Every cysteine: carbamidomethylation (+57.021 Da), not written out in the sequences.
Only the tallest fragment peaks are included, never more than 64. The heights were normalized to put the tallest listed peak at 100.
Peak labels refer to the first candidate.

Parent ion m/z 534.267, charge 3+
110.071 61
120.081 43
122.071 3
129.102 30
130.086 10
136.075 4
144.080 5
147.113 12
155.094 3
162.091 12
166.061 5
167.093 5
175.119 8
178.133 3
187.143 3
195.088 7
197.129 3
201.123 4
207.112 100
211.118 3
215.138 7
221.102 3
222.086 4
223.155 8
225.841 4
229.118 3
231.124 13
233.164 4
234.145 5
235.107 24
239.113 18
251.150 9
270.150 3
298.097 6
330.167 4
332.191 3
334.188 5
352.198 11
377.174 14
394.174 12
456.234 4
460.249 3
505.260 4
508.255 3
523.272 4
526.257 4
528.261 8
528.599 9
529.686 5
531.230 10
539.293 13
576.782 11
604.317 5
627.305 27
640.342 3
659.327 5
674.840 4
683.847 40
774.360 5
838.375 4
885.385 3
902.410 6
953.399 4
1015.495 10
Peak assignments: y1 +K = 147.113, y2 +S = 234.145, y3 +C = 394.174, y4 +H = 531.230, y5 +K = 659.327, y5²⁺ = 330.167, y6 +D = 774.360, y7 +Q = 902.410, y8 +L = 1015.495, y8²⁺ = 508.255, y9²⁺ +H = 576.782, y10²⁺ +T = 627.305, y11²⁺ +I = 683.847, y11³⁺ = 456.234, y12³⁺ +F = 505.260, b2 +SF = 235.107, b10²⁺ = 604.317, y1-H2O = 129.102, y1-NH3 = 130.086, y7-NH3 = 885.385, y11-H2O²⁺ = 674.840, a2 = 207.112, precursor-H2O³⁺ = 528.261, precursor-NH3³⁺ = 528.599, int(IT-CO) = 187.143, int(IT-H2O) = 197.129, int(TH-CO) = 211.118, int(IT) = 215.138, int(TH-H2O) = 221.102, int(HL-CO) = 223.155, int(TH) = 239.113, int(HL) = 251.150, int(HC) = 298.097, int(ITH-H2O) = 334.188, int(ITH) = 352.198, imm(H) = 110.071, imm(F) = 120.081
Top candidate: SFITHLQDKHCSK
Match confidence: 0.99
Alternative assignments: none close
Modifications: only the fixed ones; Backbone bonds with an ion: 12 of 12; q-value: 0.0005; Protein match: AT-rich interactive domain-containing protein 2 (ARID2, Q68CP9); Residues: 1681-1693; Stretches of unproven order: none

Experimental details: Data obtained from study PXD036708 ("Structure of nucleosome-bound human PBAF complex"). Organism of origin: Homo sapiens. PBAF (expressed in Expi293F cells) mixed 1:1 with acetylated nucleosome plus ADP-BeF3, cross-linked with DSS, acetone precipitated, reduced, alkylated, trypsin digested, C18 desalted; EASY-nLC, Q Exactive DDA, pLink2 analysis. Sample conditions: strain: Expi293F; material: purified recombinant PBAF complex bound to acetylated nucleosome; treatment: DSS cross-linking with ADP-BeF3. The digest was prepared with trypsin. Spectra were recorded on Q Exactive using HCD fragmentation.